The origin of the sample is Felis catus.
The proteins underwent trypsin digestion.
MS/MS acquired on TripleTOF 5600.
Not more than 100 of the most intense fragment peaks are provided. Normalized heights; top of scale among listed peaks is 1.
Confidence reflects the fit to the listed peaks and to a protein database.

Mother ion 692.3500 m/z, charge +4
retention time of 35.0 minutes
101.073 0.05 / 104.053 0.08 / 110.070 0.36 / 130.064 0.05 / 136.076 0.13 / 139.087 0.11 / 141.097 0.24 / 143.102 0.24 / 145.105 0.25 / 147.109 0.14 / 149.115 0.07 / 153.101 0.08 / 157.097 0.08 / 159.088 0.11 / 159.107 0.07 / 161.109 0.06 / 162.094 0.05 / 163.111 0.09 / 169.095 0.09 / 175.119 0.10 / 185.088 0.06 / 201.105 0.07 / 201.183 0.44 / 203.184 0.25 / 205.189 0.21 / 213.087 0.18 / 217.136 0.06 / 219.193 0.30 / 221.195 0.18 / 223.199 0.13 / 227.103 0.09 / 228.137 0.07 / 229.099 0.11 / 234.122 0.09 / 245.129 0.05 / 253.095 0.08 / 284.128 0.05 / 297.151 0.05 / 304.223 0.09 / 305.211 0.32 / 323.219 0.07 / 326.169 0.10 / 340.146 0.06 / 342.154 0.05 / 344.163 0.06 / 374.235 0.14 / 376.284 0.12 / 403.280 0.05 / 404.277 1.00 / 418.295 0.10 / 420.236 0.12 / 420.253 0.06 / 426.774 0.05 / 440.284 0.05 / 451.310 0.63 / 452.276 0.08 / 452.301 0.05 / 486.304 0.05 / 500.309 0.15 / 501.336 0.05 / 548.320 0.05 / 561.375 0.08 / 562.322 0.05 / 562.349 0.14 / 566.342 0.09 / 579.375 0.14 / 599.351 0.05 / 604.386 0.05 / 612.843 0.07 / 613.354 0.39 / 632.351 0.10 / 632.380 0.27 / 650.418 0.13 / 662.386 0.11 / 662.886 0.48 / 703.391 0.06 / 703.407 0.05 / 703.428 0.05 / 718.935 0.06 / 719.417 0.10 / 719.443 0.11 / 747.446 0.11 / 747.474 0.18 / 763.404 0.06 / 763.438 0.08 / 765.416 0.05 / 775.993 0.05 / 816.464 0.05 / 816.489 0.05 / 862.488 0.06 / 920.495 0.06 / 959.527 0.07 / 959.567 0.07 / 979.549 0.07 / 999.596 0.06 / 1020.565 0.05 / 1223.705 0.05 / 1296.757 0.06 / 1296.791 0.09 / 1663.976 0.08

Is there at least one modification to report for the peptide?
Yes, as follows: an iTRAQ 8-plex tag on the N-terminus and an iTRAQ 8-plex tag on K17.

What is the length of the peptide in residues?
It contains 17 residues.

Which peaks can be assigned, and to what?
y1 +K(+304.21) (451.310) | y2 +D (566.342) | y3 +H (703.407) | y4 +L (816.489) | y5 +Y (979.549) | b1 +(+304.21)-V (404.277) | b2 +P (501.336) | b3 +M (632.380) | b4 +M (763.404) | a1 (376.284) | a3 (604.386) | Imm-M (104.053) | Imm-H (110.070) | Imm-Y (136.076) | whole tag (305.211)

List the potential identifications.
(+304.21)-VPMMLQDTEDHWYLHDK(+304.21) [very strong]

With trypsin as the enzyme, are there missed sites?
It has none.